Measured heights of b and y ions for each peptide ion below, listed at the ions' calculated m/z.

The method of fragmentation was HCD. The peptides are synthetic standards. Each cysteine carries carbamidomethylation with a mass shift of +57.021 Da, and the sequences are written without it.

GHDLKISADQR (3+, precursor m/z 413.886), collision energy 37
[175.119,25.0%] y(1)
[195.088,64.0%] b(2)
[303.178,98.0%] y(2)
[310.115,100.0%] b(3)
[332.692,1.0%] b(6)++
[409.230,2.0%] y(7)++
[418.204,20.0%] y(3)
[423.199,21.0%] b(4)
[489.242,27.0%] y(4)
[551.294,2.0%] b(5)
[576.274,90.0%] y(5)
[689.358,25.0%] y(6)
[817.453,3.0%] y(7)

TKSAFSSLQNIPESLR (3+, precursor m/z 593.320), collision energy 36
[175.119,9.0%] y(1)
[230.150,4.0%] b(2)
[301.169,10.0%] y(5)++
[375.235,12.0%] y(3)
[504.278,8.0%] y(4)
[535.287,4.0%] b(5)
[601.330,100.0%] y(5)
[622.320,2.0%] b(6)
[709.352,6.0%] b(7)
[714.414,7.0%] y(6)
[822.436,5.0%] b(8)
[828.457,13.0%] y(7)
[950.494,5.0%] b(9)
[956.516,4.0%] y(8)
[1064.537,6.0%] b(10)

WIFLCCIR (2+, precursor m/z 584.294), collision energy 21
[175.119,3.0%] y(1)
[300.171,37.0%] b(2)
[434.712,8.0%] y(6)++
[447.239,10.0%] b(3)
[448.234,4.0%] y(3)
[560.323,2.0%] b(4)
[608.264,16.0%] y(4)
[721.348,20.0%] y(5)
[868.417,100.0%] y(6)
[981.501,6.0%] y(7)

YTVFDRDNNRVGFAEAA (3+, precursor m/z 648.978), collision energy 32
[265.118,28.0%] b(2)
[364.187,1.0%] b(3)
[660.326,34.0%] y(12)++
[717.840,41.0%] y(13)++
[719.347,2.0%] b(12)++
[782.383,2.0%] b(6)
[791.374,100.0%] y(14)++
[792.881,6.0%] b(13)++
[820.431,5.0%] y(8)
[840.908,77.0%] y(15)++
[891.432,27.0%] y(16)++
[892.921,3.0%] b(15)++

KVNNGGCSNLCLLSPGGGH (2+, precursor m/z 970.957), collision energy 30
[156.077,28.0%] y(1)
[213.098,7.0%] y(2)
[270.120,7.0%] y(3)
[327.141,10.0%] y(4)
[342.214,2.0%] b(3)
[424.194,100.0%] y(5)
[456.257,2.0%] b(4)
[511.226,51.0%] y(6)
[570.299,2.0%] b(6)
[624.310,9.0%] y(7)
[730.330,2.0%] b(7)
[737.394,6.0%] y(8)
[817.362,2.0%] b(8)
[897.425,8.0%] y(9)
[931.405,3.0%] b(9)
[1010.509,3.0%] y(10)
[1044.489,6.0%] b(10)
[1124.552,2.0%] y(11)
[1204.520,4.0%] b(11)
[1211.584,2.0%] y(12)
[1317.604,4.0%] b(12)
[1430.688,9.0%] b(13)
[1517.720,4.0%] b(14)

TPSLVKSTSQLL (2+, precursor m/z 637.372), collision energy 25
[132.102,12.5%] y(1)
[199.108,18.8%] b(2)
[245.186,40.6%] y(2)
[286.140,6.2%] b(3)
[399.224,12.5%] b(4)
[460.277,6.2%] y(4)
[498.292,31.2%] b(5)
[515.282,46.9%] b(10)++
[571.824,100.0%] b(11)++
[586.848,25.0%] y(11)++
[626.387,6.2%] b(6)
[648.356,3.1%] y(6)
[776.451,18.8%] y(7)
[814.467,6.2%] b(8)
[875.520,25.0%] y(8)
[901.499,9.4%] b(9)
[988.604,9.4%] y(9)
[1029.557,62.5%] b(10)
[1075.636,21.9%] y(10)
[1142.642,9.4%] b(11)

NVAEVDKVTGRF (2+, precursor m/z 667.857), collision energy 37
[166.086,13.0%] y(1)
[214.119,69.0%] b(2)
[285.156,28.0%] b(3)
[354.214,7.0%] y(6)++
[379.209,11.0%] y(3)
[414.198,8.0%] b(4)
[461.261,10.0%] y(8)++
[480.257,33.0%] y(4)
[525.783,5.0%] y(9)++
[561.301,11.0%] y(10)++
[579.325,33.0%] y(5)
[610.835,5.0%] y(11)++
[707.420,66.0%] y(6)
[822.447,63.0%] y(7)
[921.515,44.0%] y(8)
[1050.558,42.0%] y(9)
[1121.595,100.0%] y(10)